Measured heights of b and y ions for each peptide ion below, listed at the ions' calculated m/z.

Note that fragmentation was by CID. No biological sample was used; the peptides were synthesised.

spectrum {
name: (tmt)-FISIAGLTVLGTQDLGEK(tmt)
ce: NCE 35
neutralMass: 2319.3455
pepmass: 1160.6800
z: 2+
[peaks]
376.276=15.1[y1] 377.239=14.1[b1]
490.323=24.2[b2] 505.318=4.0[y2]
562.340=18.2[y3] 577.355=27.3[b3]
675.424=43.4[y4] 690.439=31.3[b4]
761.476=41.4[b5] 790.451=14.1[y5]
818.497=36.4[b6] 916.022=1.0[y16++]
918.509=11.1[y6] 931.581=56.5[b7]
972.564=1.0[y17++] 1019.557=17.2[y7]
1032.629=36.4[b8] 1076.578=100.0[y8]
1131.698=23.2[b9] 1189.663=61.6[y9]
1244.782=63.6[b10] 1288.731=29.3[y10]
1301.803=12.1[b11] 1389.779=56.5[y11]
1402.851=7.1[b12] 1502.863=16.2[y12]
1530.909=6.1[b13] 1559.884=54.5[y13]
1630.921=42.4[y14] 1645.936=29.3[b14]
1744.005=6.1[y15] 1759.020=12.1[b15]
1816.042=1.0[b16] 1831.037=18.2[y16]
1944.121=8.1[y17] 1945.084=12.1[b17]
}

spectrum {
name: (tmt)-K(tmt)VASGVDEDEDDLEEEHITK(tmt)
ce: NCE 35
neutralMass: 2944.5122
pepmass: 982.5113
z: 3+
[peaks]
343.752=2.0[b2++] 364.237=10.0[y4++]
376.276=24.0[y1] 379.270=3.0[b3++]
422.786=2.0[b4++] 428.758=3.0[y5++]
451.297=3.0[b5++] 477.323=88.0[y2]
493.279=4.0[y6++] 500.831=7.0[b6++]
557.801=5.0[y7++] 558.345=38.0[b7++]
587.428=11.0[b1] 590.407=51.0[y3]
614.343=25.0[y8++] 622.866=10.0[b8++]
671.856=14.0[y9++] 680.380=48.0[b9++]
686.497=8.0[b2] 727.466=56.0[y4]
729.370=8.0[y10++] 744.901=12.0[b10++]
757.534=12.0[b3] 793.891=25.0[y11++]
802.414=20.0[b11++] 844.566=4.0[b4]
851.404=12.0[y12++] 856.509=25.0[y5]
859.928=48.0[b12++] 901.587=8.0[b5]
915.926=38.0[y13++] 985.552=3.0[y6]
1000.656=8.0[b6] 1022.973=1.0[y15++]
1045.512=44.0[b15++] 1051.484=2.0[y16++]
1095.000=7.0[y17++] 1110.034=86.0[b16++]
1114.594=16.0[y7] 1115.682=40.0[b7]
1130.519=4.0[y18++] 1178.563=100.0[b17++]
1180.053=46.0[y19++] 1227.678=14.0[y8]
1235.105=79.0[b18++] 1244.725=8.0[b8]
1285.629=4.0[b19++] 1342.705=15.0[y9]
1359.752=24.0[b9] 1457.732=4.0[y10]
1488.795=6.0[b10] 1586.775=9.0[y11]
1603.822=19.0[b11] 1701.802=4.0[y12]
1718.849=18.0[b12] 1830.844=3.0[y13]
1831.933=8.0[b13] 1960.975=4.0[b14]
}

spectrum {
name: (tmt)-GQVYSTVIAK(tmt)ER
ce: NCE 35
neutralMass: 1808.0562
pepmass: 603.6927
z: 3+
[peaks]
175.119=3.4[y1] 287.192=3.4[b1]
304.162=3.4[y2] 366.732=5.2[y4++]
415.250=20.7[b2] 423.274=6.9[y5++]
472.808=5.2[y6++] 514.319=29.3[b3]
523.332=5.2[y7++] 566.848=5.2[y8++]
648.380=12.1[y9++] 661.419=6.9[y3]
677.382=13.8[b4] 697.914=10.3[y10++]
732.457=17.2[y4] 753.458=19.0[b10++]
761.943=5.2[y11++] 764.414=6.9[b5]
817.980=100.0[b11++] 845.541=19.0[y5]
865.462=12.1[b6] 944.609=5.2[y6]
964.530=12.1[b7] 1045.657=3.4[y7]
1077.614=3.4[b8] 1132.689=3.4[y8]
1295.752=3.4[y9]
}

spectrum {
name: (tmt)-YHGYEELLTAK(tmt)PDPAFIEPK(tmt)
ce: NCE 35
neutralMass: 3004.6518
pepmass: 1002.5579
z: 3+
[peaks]
376.276=4.0[y1] 393.234=4.0[b1]
473.328=42.0[y2] 504.735=3.0[b6++]
530.292=6.0[b2] 561.277=2.0[b7++]
587.314=4.0[b3] 602.371=7.0[y3]
668.343=2.0[b9++] 715.455=6.0[y4]
750.377=4.0[b4] 800.479=6.0[y10++]
835.998=6.0[y11++] 862.524=4.0[y5]
879.420=5.0[b5] 882.490=87.0[b11++]
886.522=9.0[y12++] 931.017=2.0[b12++]
933.561=2.0[y6] 943.064=6.0[y13++]
988.530=56.0[b13++] 1008.462=3.0[b6]
1030.613=100.0[y7] 1064.127=3.0[y15++]
1072.575=6.0[b15++] 1121.547=7.0[b7]
1128.648=4.0[y16++] 1145.640=5.0[y8]
1202.651=10.0[b17++] 1210.180=3.0[y17++]
1234.631=9.0[b8] 1238.691=12.0[y18++]
1242.693=26.0[y9] 1267.173=24.0[b18++]
1307.220=5.0[y19++] 1335.678=4.0[b9]
1406.715=4.0[b10] 1599.951=2.0[y10]
1763.973=3.0[b11] 1976.053=3.0[b13]
}

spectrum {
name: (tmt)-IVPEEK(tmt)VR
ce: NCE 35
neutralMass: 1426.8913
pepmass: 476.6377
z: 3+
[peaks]
175.119=19.0[y1] 274.187=6.0[y2]
316.226=39.0[y3++] 343.254=19.0[b1]
380.748=100.0[y4++] 442.323=37.0[b2]
445.269=4.0[y5++] 493.795=21.0[y6++]
539.375=1.0[b3] 543.329=13.0[y7++]
577.863=50.0[b6++] 627.397=68.0[b7++]
668.418=32.0[b4] 760.488=1.0[y4]
797.461=8.0[b5] 986.583=4.0[y6]
}

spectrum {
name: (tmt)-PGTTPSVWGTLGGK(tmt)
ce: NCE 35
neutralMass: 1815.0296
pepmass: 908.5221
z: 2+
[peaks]
376.276=9.0[y1] 384.244=8.0[b2]
433.297=9.0[y2] 474.279=2.0[y7++]
485.292=25.0[b3] 490.319=25.0[y3]
523.813=6.0[y8++] 586.340=41.0[b4]
603.403=17.0[y4] 666.380=2.0[y11++]
704.450=12.0[y5] 716.904=2.0[y12++]
745.414=1.0[y13++] 761.472=39.0[y6]
770.425=15.0[b6] 869.493=30.0[b7]
947.551=45.0[y7] 1046.620=8.0[y8]
1055.572=17.0[b8] 1112.594=8.0[b9]
1133.652=6.0[y9] 1213.641=14.0[b10]
1230.704=100.0[y10] 1326.725=11.0[b11]
1331.752=19.0[y11] 1383.747=5.0[b12]
1432.800=5.0[y12] 1440.768=5.0[b13]
1489.821=5.0[y13]
}

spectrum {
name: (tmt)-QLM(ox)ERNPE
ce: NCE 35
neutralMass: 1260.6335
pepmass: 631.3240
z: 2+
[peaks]
452.713=50.0[y7++] 509.271=100.0[b6++]
515.257=25.0[y4] 557.797=25.0[b7++]
}

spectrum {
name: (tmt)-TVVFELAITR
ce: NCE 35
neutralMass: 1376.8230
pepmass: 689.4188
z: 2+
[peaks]
287.190=10.0[y5++] 331.218=30.0[b1]
389.251=6.7[y3] 430.286=36.7[b2]
460.288=20.0[y4] 474.779=3.3[y8++]
524.313=6.7[y9++] 529.355=43.3[b3]
573.372=73.3[y5] 676.423=23.3[b4]
702.414=13.3[y6] 805.466=100.0[b5]
849.483=50.0[y7] 918.550=33.3[b6]
948.551=53.3[y8] 989.587=60.0[b7]
1047.620=40.0[y9] 1102.671=16.7[b8]
1203.719=20.0[b9]
}

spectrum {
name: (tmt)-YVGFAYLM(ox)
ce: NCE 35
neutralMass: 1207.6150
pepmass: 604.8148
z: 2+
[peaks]
279.137=41.0[y2] 393.234=3.0[b1]
442.201=34.0[y3] 492.302=32.0[b2]
513.238=15.0[y4] 549.323=4.0[b3]
660.306=2.0[y5] 696.392=12.0[b4]
717.328=4.0[y6] 767.429=44.0[b5]
816.396=3.0[y7] 930.492=77.0[b6]
1043.576=100.0[b7]
}

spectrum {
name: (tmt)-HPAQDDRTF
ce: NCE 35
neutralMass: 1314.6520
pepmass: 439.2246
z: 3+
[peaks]
166.086=5.0[y1] 184.118=2.0[b1++]
232.645=9.0[b2++] 267.134=2.0[y2]
268.163=22.0[b3++] 327.148=1.0[y5++]
332.192=12.0[b4++] 367.229=87.0[b1]
389.706=36.0[b5++] 391.177=13.0[y6++]
423.235=15.0[y3] 426.696=16.0[y7++]
447.219=3.0[b6++] 464.282=1.0[b2]
475.222=100.0[y8++] 525.270=3.0[b7++]
535.319=20.0[b3] 538.262=12.0[y4]
575.794=8.0[b8++] 653.289=21.0[y5]
781.348=39.0[y6] 852.385=4.0[y7]
}

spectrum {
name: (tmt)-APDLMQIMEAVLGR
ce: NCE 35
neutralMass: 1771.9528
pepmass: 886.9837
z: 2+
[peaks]
301.207=46.0[b1] 345.224=5.0[y3]
398.260=2.0[b2] 444.293=6.0[y4]
513.287=100.0[b3] 515.330=38.0[y5]
626.371=23.0[b4] 630.844=3.0[y11++]
644.373=9.0[y6] 688.357=2.0[y12++]
757.412=19.0[b5] 775.413=24.0[y7]
888.497=2.0[y8] 998.554=17.0[b7]
1016.556=12.0[y9] 1129.595=7.0[b8]
1147.596=10.0[y10] 1258.637=9.0[b9]
1260.680=49.0[y11] 1329.674=5.0[b10]
1375.707=1.0[y12] 1428.743=4.0[b11]
1472.760=27.0[y13] 1598.848=3.0[b13]
}

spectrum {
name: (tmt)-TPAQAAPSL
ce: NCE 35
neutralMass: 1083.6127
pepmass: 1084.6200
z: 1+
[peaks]
331.218=3.0[b1] 499.308=3.0[b3]
627.366=17.0[b4] 698.403=42.0[b5]
754.409=12.0[y8] 769.441=100.0[b6]
866.493=2.0[b7] 953.525=9.0[b8]
}

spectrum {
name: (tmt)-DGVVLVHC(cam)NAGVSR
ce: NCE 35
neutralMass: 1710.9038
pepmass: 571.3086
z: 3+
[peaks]
175.119=2.6[y1] 245.143=1.3[y5++]
262.151=3.9[y2] 345.197=3.9[b1]
361.219=1.3[y3] 418.241=14.5[y4]
475.287=35.5[b7++] 489.278=15.8[y5]
501.287=21.1[b3] 556.785=13.2[y10++]
600.355=55.3[b4] 603.321=44.8[y6]
606.319=2.6[y11++] 676.353=13.2[b11++]
713.440=84.3[b5] 725.887=7.9[b12++]
763.352=100.0[y7] 769.403=7.9[b13++]
812.508=97.4[b6] 900.410=50.0[y8]
949.567=2.6[b7] 999.479=6.6[y9]
1112.563=1.3[y10]
}

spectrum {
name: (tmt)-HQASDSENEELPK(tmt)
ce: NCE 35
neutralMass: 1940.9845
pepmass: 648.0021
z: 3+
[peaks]
237.168=3.0[y2++] 293.710=1.0[y3++]
376.276=3.0[y1] 473.328=100.0[y2]
492.733=1.0[b7++] 549.754=4.0[b8++]
586.413=13.0[y3] 587.811=4.0[y8++]
614.276=14.0[b9++] 678.797=54.0[b10++]
715.455=8.0[y4] 735.339=94.0[b11++]
768.384=2.0[b5] 783.865=2.0[b12++]
844.498=2.0[y5] 984.458=3.0[b7]
}